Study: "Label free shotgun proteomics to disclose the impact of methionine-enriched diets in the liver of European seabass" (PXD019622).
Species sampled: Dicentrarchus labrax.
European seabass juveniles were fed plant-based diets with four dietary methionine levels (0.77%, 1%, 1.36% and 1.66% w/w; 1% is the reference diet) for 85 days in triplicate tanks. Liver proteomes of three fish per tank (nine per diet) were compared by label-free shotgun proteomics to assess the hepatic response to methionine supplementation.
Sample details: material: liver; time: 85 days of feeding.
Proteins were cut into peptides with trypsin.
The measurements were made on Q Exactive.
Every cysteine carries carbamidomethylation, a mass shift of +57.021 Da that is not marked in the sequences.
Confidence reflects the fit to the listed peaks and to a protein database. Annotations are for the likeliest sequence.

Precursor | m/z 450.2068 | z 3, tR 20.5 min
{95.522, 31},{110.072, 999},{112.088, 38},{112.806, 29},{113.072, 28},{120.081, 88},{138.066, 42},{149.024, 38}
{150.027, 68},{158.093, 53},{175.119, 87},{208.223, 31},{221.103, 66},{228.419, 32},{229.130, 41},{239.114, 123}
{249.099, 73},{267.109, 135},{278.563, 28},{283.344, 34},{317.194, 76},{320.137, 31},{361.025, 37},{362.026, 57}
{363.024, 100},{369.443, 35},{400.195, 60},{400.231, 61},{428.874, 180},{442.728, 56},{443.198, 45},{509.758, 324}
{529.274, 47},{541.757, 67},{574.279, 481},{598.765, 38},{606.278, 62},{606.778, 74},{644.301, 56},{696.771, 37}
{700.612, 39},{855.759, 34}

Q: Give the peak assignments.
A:
175.119	y1 +R
317.194	y3 +AA
541.757	y9^2+
606.278	y10^2+ +E
267.109	b2 +HE
443.198	b7^2+
158.093	y1-17
229.130	y2-17
400.231	y4-64
529.274	y5-64
644.301	y6-64
509.758	y9-64^2+
574.279	y10-64^2+
249.099	b2-18
320.137	b3-18
239.114	a2
428.874	precursor-64^3+
110.072	Imm-H
112.088	Imm-R-17
120.081	Imm-F
606.778	y10^2+ M+1

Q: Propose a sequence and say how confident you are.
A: HEAFRDEM[Oxidation]AAR
Confidence in the match: 99%
Also possible: nothing close

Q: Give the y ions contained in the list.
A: y1, y3, y9 and y10.

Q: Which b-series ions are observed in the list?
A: b2 and b7.

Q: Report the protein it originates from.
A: Spectrin beta chain (sptbn2, A0A8C4DBY1), residues 718 to 728.

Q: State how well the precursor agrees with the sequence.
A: That is an error of -0.3 ppm, since the calculated m/z is 450.2069.